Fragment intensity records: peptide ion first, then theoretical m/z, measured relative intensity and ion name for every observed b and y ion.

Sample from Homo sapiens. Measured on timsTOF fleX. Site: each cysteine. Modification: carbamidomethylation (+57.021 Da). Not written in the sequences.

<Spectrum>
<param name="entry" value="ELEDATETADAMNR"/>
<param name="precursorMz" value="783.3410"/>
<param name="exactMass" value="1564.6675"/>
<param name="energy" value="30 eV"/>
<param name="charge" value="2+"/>
<mz>558.241 778.351 1008.441 907.394 491.239 606.266 677.304 289.162 788.331 659.288 420.202 889.379 487.203 243.134 372.177 960.416 1075.443 1079.479 1194.505 1277.520 1323.548 1146.480</mz>
<abundance>1000 838 782 721 589 575 530 434 430 427 397 362 314 270 216 211 178 174 59 52 23 21</abundance>
<label>"b5" "y7" "y9" "y8" "y4" "y5" "y6" "y2" "b7" "b6" "y3" "b8" "b4" "b2" "b3" "b9" "b10" "y10" "y11" "b12" "y12" "b11"</label>
</Spectrum>

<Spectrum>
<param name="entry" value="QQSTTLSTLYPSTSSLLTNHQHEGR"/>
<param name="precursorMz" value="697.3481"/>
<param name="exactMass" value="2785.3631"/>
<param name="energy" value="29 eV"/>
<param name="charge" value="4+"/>
<mz>832.411 257.124 659.336 913.943 489.729 498.242 646.329 1064.525 1123.563 740.369 783.885 626.300 763.359 546.252 960.500 978.450 746.368 847.416 1091.534 1291.650</mz>
<abundance>1000 633 521 424 403 322 311 311 306 291 291 265 265 224 224 214 204 173 122 46</abundance>
<label>"y15++" "b2" "b6" "y16++" "y8++" "y4" "y11++" "y19++" "b10" "y13++" "y14++" "y5" "y6" "b5" "b9" "y8" "b7" "b8" "y9" "y11"</label>
</Spectrum>

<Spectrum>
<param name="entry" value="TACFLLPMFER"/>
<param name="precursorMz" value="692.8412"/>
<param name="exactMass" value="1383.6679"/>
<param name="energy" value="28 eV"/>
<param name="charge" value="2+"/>
<mz>792.407 593.275 679.323 905.491 706.359 1052.560 480.191</mz>
<abundance>1000 854 699 505 495 495 117</abundance>
<label>"y6" "b5" "y5" "y7" "b6" "y8" "b4"</label>
</Spectrum>

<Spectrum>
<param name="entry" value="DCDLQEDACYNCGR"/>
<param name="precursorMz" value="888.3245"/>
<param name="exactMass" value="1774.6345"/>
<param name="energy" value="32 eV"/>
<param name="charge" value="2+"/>
<mz>392.171 761.277 391.092 947.341 1144.415 506.214 1015.372 900.345 632.234 1270.435 232.140 276.065 876.304 669.277 1272.473 504.176 1500.584 829.308 1385.557 1107.372 1601.530</mz>
<abundance>1000 736 709 709 568 518 518 427 418 414 377 345 327 295 291 241 227 200 191 177 173</abundance>
<label>"y3" "b6" "b3" "b8" "y9" "y4" "y8" "y7" "b5" "b10" "y2" "b2" "b7" "y5" "y10" "b4" "y12" "y6" "y11" "b9" "b13"</label>
</Spectrum>

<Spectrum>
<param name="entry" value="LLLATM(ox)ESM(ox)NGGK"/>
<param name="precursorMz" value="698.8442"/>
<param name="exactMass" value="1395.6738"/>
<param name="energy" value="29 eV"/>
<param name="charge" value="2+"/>
<mz>411.297 986.392 885.344 375.199 340.259 659.380 875.454 512.344 522.234 738.309 609.266 1193.554 1057.429 1170.513 788.422 1022.490</mz>
<abundance>1000 810 667 612 517 442 442 347 347 292 286 252 245 218 170 75</abundance>
<label>"b4" "y9" "y8" "y4" "b3" "b6" "b8" "b5" "y5" "y7" "y6" "b11" "y10" "y11" "b7" "b9"</label>
</Spectrum>